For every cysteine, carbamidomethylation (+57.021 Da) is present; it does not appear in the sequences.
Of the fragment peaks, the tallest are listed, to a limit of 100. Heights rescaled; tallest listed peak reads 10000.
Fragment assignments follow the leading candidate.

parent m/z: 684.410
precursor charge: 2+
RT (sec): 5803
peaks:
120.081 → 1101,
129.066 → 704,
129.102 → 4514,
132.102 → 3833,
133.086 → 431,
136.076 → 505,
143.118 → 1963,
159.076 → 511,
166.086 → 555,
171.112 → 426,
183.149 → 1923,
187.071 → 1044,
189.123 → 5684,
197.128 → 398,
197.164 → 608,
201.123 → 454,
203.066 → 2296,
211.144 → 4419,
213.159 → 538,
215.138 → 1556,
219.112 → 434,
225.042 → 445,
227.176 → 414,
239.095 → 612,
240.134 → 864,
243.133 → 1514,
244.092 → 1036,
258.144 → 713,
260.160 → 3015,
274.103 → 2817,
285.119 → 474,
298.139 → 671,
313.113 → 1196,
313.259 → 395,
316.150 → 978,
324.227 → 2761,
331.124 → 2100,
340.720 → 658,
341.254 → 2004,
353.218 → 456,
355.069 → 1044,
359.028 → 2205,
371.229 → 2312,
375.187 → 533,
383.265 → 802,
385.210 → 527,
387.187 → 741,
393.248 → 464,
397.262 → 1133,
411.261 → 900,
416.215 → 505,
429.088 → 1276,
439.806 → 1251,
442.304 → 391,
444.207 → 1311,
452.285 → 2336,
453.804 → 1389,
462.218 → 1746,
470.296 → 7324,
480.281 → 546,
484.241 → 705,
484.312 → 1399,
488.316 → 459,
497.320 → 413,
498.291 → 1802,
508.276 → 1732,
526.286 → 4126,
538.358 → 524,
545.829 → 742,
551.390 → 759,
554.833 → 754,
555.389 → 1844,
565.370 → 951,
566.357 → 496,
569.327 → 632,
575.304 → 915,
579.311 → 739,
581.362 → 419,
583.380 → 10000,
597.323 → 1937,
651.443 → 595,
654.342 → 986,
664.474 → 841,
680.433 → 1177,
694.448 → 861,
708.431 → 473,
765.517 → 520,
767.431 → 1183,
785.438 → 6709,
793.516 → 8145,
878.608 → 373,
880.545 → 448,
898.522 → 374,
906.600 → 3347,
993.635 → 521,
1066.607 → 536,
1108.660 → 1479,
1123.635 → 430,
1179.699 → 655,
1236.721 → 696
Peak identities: y1 132.102; y2 189.123; y3 260.160; y4 375.187; y5 462.218; y6 575.304; y8 785.438; y9 898.522; b2 243.133; b3 371.229; b4 470.296; b5 583.380; b6 680.433; b6^2 340.720; b7 793.516; b7^2 397.262; b8 906.600; b8^2 453.804; b9 993.635; b9^2 497.320; b10 1108.660; b10^2 554.833; b11 1179.699; b12 1236.721; y2-18 171.112; y5-18 444.207; y8-18 767.431; b3-18 353.218; b4-18 452.285; b5-18 565.370; b5-17 566.357; b9-18^2 488.316; b10-18^2 545.829; a2 215.138; a4 442.304; a5 555.389; a7 765.517; a8 878.608; internal AG 129.066; internal DA-28 159.076; internal IP-28 183.149; internal DA 187.071; internal IS 201.123; internal SD 203.066; internal IP 211.144; internal VI 213.159; internal LI 227.176; internal EK-18 240.134; internal DAG 244.092; internal EK 258.144; internal SDA 274.103; internal ISD-18 298.139; internal ISD 316.150; internal IPL 324.227; internal SDAG 331.124; internal KVI 341.254; internal ISDA 387.187; internal PLIS 411.261; internal PLISD 526.286; internal PLISDA 597.323
Rank 1: LEKVIPLISDAGL - high, 99%
Mods: none
Chemical formula: C63H110N14O19
Intensity explained: 75%
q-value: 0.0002
Source protein: LETM1 domain-containing protein 1 (LETMD1, Q6P1Q0)
Position in protein: 198-210

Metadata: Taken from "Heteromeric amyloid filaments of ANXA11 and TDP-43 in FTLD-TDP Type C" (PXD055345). Taxon: Homo sapiens. Sample conditions: material: prefrontal cortex, sarkosyl-insoluble filament extract; clinical group: FTLD-TDP type C; extract: sarkosyl-insoluble, chymotrypsin digest; fraction: 1. Protease for the digest: chymotrypsin. MS2 spectra: HCD, acquired on Q Exactive Plus.